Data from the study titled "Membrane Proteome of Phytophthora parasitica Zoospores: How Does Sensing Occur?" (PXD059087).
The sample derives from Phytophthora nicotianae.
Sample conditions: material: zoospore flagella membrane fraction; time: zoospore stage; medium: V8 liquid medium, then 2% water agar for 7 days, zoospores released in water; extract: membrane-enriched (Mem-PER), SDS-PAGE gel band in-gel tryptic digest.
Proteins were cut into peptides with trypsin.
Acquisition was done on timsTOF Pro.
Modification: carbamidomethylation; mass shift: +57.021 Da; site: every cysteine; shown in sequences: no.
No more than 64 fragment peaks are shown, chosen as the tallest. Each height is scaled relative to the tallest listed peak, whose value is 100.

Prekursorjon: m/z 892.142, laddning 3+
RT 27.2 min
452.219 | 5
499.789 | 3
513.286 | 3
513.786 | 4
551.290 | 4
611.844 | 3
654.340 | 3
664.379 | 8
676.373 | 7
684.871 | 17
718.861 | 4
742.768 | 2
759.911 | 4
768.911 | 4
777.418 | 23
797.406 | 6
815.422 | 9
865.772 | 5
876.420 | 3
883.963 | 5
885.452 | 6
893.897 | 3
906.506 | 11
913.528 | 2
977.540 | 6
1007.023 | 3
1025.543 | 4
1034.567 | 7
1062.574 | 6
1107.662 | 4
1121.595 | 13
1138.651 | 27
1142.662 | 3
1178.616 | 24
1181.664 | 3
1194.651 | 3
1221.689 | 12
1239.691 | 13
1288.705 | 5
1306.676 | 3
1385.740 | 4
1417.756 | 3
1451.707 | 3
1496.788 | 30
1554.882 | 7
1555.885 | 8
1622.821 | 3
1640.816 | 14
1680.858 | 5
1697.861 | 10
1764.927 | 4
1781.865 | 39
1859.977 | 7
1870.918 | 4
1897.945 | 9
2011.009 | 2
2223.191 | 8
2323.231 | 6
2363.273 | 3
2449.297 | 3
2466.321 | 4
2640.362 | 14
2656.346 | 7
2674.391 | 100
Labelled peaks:
452.219,y4
551.290,y5 +V
664.379,y6 +L
906.506,y8 +EI
977.540,y9 +A
1034.567,y10 +G
1121.595,y11 +S
1178.616,y12 +G
1306.676,y13 +Q
1859.977,y18
2466.321,y24
815.422,b8
1025.543,b10 +PL
513.286,b10 2+
1138.651,b11 +L
1239.691,b12 +T
684.871,b13 2+ +E
1496.788,b14 +Q
777.418,b15 2+ +G
1640.816,b16 +S
1697.861,b17 +G
1897.945,b19 +AE
2011.009,b20 +I
1062.574,b21 2+ +L
2223.191,b22 +V
2449.297,y24-NH3
797.406,b8-H2O
1221.689,b12-H2O
768.911,b15-NH3 2+
1622.821,b16-H2O
1680.858,b17-NH3
2363.273,b24-H2O
2674.391,p
Possible peptides:
1. HAPIHTSAPLLTEQGSGAEILVTGM[Oxidation]K	99%
PTMs: oxidation on M25; Chemical formula: C116H192N32O38S; Protein's organism: Phytophthora nicotianae; Neutral mass: 2673.404 Da